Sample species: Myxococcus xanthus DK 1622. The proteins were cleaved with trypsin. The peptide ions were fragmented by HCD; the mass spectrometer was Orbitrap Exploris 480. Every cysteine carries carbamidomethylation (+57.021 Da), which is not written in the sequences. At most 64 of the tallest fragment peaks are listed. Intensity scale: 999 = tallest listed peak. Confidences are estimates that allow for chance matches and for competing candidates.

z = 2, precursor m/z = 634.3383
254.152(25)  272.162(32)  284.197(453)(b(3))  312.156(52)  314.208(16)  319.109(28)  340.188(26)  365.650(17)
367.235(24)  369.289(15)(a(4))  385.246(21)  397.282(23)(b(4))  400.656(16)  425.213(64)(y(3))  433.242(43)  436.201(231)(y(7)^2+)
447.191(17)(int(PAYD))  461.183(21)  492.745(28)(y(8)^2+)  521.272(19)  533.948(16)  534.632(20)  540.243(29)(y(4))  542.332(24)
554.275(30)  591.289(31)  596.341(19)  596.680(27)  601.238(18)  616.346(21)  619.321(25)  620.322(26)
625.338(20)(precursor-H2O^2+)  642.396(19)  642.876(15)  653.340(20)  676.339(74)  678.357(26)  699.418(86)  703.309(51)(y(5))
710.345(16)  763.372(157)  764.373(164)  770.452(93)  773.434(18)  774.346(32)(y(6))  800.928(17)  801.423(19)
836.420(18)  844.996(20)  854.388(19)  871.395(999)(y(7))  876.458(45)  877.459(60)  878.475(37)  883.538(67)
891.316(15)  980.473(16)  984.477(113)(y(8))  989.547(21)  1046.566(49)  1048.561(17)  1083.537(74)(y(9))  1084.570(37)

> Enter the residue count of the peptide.
11 residues.

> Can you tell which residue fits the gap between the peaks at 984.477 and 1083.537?
Subtraction gives 99.060, which matches the residue mass of valine (V) (99.068).

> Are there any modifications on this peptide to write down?
No.

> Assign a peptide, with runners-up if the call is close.
ALVIPAYDYSR
Confidence: 0.99
Competing matches: none close

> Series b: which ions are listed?
b3 and b4.

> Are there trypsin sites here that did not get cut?
The peptide contains none.

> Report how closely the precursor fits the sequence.
m/z calculated: 634.3377. Resulting error: +1.0 ppm.